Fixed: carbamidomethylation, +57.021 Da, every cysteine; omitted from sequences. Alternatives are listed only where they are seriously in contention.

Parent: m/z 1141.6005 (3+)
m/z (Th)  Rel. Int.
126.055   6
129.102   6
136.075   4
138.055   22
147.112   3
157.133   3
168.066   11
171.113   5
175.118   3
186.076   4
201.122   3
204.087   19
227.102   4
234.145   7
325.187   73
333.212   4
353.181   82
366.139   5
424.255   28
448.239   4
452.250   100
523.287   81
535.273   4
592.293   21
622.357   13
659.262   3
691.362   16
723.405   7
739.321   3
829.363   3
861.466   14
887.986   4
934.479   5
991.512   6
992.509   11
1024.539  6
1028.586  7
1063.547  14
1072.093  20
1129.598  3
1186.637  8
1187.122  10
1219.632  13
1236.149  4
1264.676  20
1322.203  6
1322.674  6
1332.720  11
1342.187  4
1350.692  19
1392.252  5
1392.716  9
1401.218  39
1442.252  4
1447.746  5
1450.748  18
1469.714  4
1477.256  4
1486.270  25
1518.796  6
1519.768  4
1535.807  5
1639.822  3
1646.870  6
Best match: (pyro)-QGAIVAVTGDGVNDSPALKKADIGVAMGIVGSDVSK
Certainty: high, 99%
Mods: cyclisation to pyroglutamate on the N-terminus; Elemental formula: C147H248N40O51S; Calculated monoisotopic mass: 3421.7763 Da; Share of listed intensity explained: 84%; Bond coverage: 28 of 35; Protein: Sodium/potassium-transporting ATPase subunit alpha-1 (Atp1a1, Q8VDN2); Position in protein: 708-743
Fragment annotation:
129.102  y1-H2O
147.112  y1
171.113  int(VA)
201.122  int(VT)
234.145  y2
325.187  a4
333.212  y3
353.181  b4
424.255  a5
448.239  y4
452.250  b5
523.287  b6
535.273  y5
592.293  y6
622.357  b7
691.362  y7
723.405  b8
861.466  y9
887.986  y18++
992.509  y10
1028.586  y21++
1063.547  y11
1072.093  y22++
1129.598  y23++
1186.637  y24++
1219.632  y13
1236.149  y25++
1264.676  y26++
1322.203  y27++
1332.720  y14
1342.187  y28-NH3++
1350.692  y28++
1392.716  y29-NH3++
1401.218  y29++
1442.252  y30-NH3++
1447.746  y15
1450.748  y30++
1477.256  y31-H2O++
1486.270  y31++
1518.796  y16
1535.807  y32++
1646.870  y17

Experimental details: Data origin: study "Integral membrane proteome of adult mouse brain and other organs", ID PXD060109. The sample analysed here came from Mus musculus. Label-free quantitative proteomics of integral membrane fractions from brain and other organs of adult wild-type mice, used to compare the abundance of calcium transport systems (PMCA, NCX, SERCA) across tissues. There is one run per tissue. Sample conditions: genotype: wild type; material: kidney; extract: integral membrane fraction (carbonate-extracted); time: adult. Digestion: trypsin.